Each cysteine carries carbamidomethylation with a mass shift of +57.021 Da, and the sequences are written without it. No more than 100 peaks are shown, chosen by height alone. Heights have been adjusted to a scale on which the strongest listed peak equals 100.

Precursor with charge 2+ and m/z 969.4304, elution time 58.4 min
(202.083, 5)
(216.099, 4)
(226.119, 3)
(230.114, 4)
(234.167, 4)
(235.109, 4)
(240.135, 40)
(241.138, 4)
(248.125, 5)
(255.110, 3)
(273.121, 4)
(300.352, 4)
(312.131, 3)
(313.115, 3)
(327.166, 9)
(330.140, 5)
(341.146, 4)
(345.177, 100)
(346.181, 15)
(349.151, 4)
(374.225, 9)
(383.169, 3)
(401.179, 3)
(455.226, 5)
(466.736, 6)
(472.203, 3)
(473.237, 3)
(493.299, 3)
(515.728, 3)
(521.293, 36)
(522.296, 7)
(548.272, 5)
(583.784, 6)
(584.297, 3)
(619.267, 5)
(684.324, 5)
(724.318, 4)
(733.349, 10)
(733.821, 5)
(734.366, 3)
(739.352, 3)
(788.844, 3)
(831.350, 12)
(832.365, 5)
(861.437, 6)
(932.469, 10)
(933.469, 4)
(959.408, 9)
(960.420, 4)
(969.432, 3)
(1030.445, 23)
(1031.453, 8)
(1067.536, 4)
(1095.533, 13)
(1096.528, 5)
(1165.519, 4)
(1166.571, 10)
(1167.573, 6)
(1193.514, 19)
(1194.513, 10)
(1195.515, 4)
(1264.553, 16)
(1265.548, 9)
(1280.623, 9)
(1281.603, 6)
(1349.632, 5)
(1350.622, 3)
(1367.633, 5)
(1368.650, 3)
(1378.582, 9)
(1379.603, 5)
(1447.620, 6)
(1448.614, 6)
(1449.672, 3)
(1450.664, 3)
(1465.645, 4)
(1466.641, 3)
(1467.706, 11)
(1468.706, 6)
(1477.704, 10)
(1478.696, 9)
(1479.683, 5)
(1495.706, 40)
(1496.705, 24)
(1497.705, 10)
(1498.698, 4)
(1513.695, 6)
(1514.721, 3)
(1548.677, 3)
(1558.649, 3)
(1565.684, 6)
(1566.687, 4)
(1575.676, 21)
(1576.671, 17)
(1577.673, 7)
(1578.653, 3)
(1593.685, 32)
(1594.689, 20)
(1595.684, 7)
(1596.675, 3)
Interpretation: AR(+6)AS(ph)FPDQAYANSQPAAS
Certainty: 0.99
Intensity explained: 84%
Backbone bonds with an ion: 12 of 17
Peak identities:
345.18,y4
240.14,internal PAA
1495.71,b14-98
521.29,b5-98
1593.69,b14
1496.71,b14-98 13C
1030.45,b9
1575.68,b14-18
1594.69,b14 13C
1193.51,b10
1576.67,b14-18 13C
1264.55,b11
346.18,y4 13C
1095.53,b10-98
831.35,b7
1497.71,b14-98 13C2
1194.51,b10 13C
932.47,b9-98
1166.57,b11-98
327.17,y4-18
1280.62,b12-98
1378.58,b12
959.41,b8
374.23,b4-98
1265.55,b11 13C
1031.45,b9 13C
522.30,b5-98 13C
1577.67,b14-18 13C2
1595.68,b14 13C2
583.78,b11-98^2
466.74,b9-98^2
1447.62,b13-18
861.44,b8-98
1448.61,b13-18 13C
1565.68,a14
1167.57,b11-98 13C
548.27,b10-98^2
330.14,internal NSQ
619.27,b5
455.23,y5-18
1367.63,b13-98
684.32,b13-98^2
1096.53,b10-98 13C
202.08,internal NS
248.13,y3
234.17,b2
241.14,internal PAA 13C
1165.52,a10
1465.65,b13
933.47,b9-98 13C
1498.70,b14-98 13C3
216.10,internal SQ
273.12,internal ANS
341.15,internal PDQ
1566.69,a14 13C
230.11,y3-18
724.32,b13-18^2
235.11,internal AY
349.15,internal YAN
1195.52,b10 13C2
312.13,internal NSQ-18
1596.68,b14 13C3
788.84,b14-17^2
401.18,internal ANSQ
515.73,b9^2
473.24,y5
472.20,b4
1466.64,b13 13C
255.11,internal ANS-18
226.12,internal QP
969.43,precursor^2

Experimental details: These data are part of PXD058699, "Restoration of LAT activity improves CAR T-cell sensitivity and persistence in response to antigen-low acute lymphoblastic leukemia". Material from Homo sapiens was analysed. Conditions of this sample: strain: Jurkat (CD22BBz CAR clone) co-incubated with NALM6; material: cells; time: 15 min co-incubation; extract: phosphopeptides (TiO2 and Fe-NTA enrichment); fraction: high pH fraction 6. The digest was prepared with trypsin. Instrument and fragmentation method: Q Exactive HF-X, HCD.